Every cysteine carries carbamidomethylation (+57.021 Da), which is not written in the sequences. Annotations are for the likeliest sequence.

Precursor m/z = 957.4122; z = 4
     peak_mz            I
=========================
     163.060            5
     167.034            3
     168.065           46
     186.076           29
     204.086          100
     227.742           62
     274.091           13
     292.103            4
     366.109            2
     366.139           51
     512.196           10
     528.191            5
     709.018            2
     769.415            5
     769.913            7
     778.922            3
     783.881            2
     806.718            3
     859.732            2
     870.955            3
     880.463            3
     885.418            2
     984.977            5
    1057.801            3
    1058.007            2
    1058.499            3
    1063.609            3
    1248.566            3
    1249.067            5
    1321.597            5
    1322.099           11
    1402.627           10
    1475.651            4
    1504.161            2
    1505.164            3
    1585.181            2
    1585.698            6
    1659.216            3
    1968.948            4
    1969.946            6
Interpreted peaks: no assignments
Best candidate: none found
Neutral mass: 3825.620 Da

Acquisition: Cleavage enzyme: trypsin. Frag. method: HCD.